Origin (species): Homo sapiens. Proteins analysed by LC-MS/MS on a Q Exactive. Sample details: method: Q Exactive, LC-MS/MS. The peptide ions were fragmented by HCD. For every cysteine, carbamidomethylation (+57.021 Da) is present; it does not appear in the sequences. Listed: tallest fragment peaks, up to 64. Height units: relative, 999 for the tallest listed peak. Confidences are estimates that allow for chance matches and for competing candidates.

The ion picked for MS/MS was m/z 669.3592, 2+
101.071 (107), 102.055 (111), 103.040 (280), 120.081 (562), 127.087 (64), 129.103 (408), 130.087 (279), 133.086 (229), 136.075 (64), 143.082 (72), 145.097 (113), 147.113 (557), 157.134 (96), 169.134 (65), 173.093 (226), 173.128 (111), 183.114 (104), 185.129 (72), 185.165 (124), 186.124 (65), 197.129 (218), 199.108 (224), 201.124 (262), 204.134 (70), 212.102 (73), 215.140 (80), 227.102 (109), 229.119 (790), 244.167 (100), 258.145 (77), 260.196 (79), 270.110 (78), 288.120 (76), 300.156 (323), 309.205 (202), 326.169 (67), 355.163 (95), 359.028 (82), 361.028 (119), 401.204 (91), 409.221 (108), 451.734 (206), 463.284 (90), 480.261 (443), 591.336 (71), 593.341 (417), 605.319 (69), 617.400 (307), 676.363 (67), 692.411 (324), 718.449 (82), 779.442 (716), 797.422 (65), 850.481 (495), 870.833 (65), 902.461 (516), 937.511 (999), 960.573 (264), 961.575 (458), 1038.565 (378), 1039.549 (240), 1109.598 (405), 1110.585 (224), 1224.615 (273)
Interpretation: IDATSASVLASRF
Reliability: very strong
Mods: none
Elemental formula: C58H96N16O20
Intensity explained: 52%
Bonds covered: 10 of 12
From protein: Protein disulfide-isomerase A4 (PDIA4, P13667)
Position in protein: 120-132
Organism: Homo sapiens
Observed mass: 1336.704 Da
Order taken from the database: S11-F13
Assignments: 937.511 -> y9; 229.119 -> b2; 779.442 -> y7; 120.081 -> F immonium; 850.481 -> y8; 480.261 -> y4; 593.341 -> y5; 1109.598 -> y11; 1038.565 -> y10; 692.411 -> y6; 300.156 -> b3; 1224.615 -> y12; 201.124 -> a2; 173.093 -> int(AT); 145.097 -> int(AT-CO); 409.221 -> y3; 157.134 -> int(LA-CO); 401.204 -> b4; 270.110 -> int(DAT-H2O); 258.145 -> int(ASV); 288.120 -> int(DAT); 185.129 -> int(LA)